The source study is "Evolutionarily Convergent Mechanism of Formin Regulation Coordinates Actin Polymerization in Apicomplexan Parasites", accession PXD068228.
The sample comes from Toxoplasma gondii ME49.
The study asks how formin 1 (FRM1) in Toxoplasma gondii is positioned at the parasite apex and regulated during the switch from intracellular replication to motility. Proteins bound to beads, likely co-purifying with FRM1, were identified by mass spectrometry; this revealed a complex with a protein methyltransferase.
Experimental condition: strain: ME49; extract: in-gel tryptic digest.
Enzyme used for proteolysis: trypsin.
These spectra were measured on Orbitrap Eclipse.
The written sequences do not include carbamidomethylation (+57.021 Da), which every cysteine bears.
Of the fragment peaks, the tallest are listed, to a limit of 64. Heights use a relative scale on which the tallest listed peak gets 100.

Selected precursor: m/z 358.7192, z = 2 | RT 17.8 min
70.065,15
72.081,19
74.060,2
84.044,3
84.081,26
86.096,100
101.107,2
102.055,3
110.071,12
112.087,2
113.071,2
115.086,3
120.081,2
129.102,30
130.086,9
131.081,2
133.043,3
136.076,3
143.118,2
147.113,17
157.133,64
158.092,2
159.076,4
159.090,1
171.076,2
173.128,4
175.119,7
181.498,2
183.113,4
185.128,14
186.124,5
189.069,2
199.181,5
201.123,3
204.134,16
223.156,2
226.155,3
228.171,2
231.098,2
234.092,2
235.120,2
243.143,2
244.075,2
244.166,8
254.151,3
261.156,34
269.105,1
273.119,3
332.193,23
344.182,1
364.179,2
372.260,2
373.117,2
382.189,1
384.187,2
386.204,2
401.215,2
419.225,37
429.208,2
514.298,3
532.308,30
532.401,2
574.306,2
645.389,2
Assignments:
y1 +K: 147.11
y2 +G: 204.13
y3 +G: 261.16
y4 +A: 332.19
y5 +S: 419.23
y6 +L: 532.31
y7 +L: 645.39
b2 +AL: 185.13
y1-18: 129.10
y1-17: 130.09
y2-18: 186.12
y3-18: 243.14
y5-18: 401.22
y6-18: 514.30
a2: 157.13
int. SA-28: 131.08
int. SA: 159.08
int. LS-28: 173.13
int. LS-18: 183.11
int. LS: 201.12
int. SAGG: 273.12
immonium K-17: 84.08
immonium L/I: 86.10
immonium K: 101.11
Candidate: ALLSAGGK
How sure: firm, 99%
PTMs: none
Molecular formula: C31H57N9O10
Share of listed intensity explained: 76%
Cleavages seen: 7 of 7
From protein: C3H1-type domain-containing protein (TGME49_306400, S8G6X4)
Species: Toxoplasma gondii
Neutral mass: 715.424 Da